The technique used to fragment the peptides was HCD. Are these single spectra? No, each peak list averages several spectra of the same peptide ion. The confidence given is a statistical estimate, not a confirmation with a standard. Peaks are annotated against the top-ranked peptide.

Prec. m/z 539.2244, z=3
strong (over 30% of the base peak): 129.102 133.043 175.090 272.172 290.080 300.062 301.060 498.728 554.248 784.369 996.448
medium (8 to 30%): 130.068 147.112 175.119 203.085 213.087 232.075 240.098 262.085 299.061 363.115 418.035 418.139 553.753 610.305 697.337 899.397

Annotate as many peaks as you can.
[(175.119, "y1 +R"), (272.172, "y2 +P"), (610.305, "y5 +SNH"), (697.337, "y6 +S"), (784.369, "y7 +S"), (899.397, "y8 +D"), (996.448, "y9 +P"), (498.728, "y9++"), (203.085, "b2 +MA"), (363.115, "b3 +C(cam)"), (553.753, "y10-H2O++"), (554.248, "y10-NH3++"), (175.090, "a2"), (213.087, "PD internal"), (232.075, "AC(cam) internal"), (262.085, "C(cam)E-CO internal"), (290.080, "C(cam)E internal"), (418.139, "C(cam)EQ internal"), (133.043, "immonium C(cam)")]

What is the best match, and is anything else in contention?
MAC(cam)EQPDSSSNHPR (very high)

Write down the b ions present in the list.
b2 and b3.

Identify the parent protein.
Respiratory nitrate reductase 2 alpha chain (narZ, P19319), residues 694 to 707.